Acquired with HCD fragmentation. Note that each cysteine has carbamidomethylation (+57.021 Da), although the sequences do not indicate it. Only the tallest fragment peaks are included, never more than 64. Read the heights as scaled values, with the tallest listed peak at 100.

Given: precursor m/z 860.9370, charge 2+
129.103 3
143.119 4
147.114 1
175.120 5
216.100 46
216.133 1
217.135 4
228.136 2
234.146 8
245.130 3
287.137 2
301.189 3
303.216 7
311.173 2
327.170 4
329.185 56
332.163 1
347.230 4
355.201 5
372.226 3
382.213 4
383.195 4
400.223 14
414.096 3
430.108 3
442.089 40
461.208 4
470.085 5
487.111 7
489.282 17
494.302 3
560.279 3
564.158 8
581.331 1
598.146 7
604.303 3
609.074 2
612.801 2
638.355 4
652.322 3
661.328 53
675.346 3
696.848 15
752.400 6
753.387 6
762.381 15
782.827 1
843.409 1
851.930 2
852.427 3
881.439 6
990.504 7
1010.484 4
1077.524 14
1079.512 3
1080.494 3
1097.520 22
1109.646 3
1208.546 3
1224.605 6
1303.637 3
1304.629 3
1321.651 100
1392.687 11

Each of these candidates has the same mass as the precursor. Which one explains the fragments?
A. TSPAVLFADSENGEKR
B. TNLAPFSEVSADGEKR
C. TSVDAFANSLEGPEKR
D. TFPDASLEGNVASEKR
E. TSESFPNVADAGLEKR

The answer is B. Matched b and y fragment ions: 3 for A, 16 for B, 2 for C, 3 for D and 2 for E.

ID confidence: 99%
Assignments:
| m/z | ion |
|---|---|
| 175.120 | y1 |
| 216.100 | b2 |
| 217.135 | internal-PF-CO |
| 228.136 | internal-NL |
| 245.130 | internal-PF |
| 301.189 | a3 |
| 303.216 | y2 |
| 311.173 | b3-H2O |
| 329.185 | b3 |
| 332.163 | internal-PFS |
| 372.226 | a4 |
| 382.213 | b4-H2O |
| 383.195 | b4-NH3 |
| 400.223 | b4 |
| 461.208 | internal-PFSE |
| 489.282 | y4 |
| 560.279 | internal-PFSEV |
| 612.801 | y11^2+ |
| 652.322 | y12-H2O^2+ |
| 661.328 | y12^2+ |
| 675.346 | y6 |
| 696.848 | y13^2+ |
| 753.387 | y14^2+ |
| 762.381 | y7 |
| 851.930 | precursor-H2O^2+ |
| 852.427 | precursor-NH3^2+ |
| 1077.524 | y10 |
| 1224.605 | y11 |
| 1303.637 | y12-H2O |
| 1304.629 | y12-NH3 |
| 1321.651 | y12 |
| 1392.687 | y13 |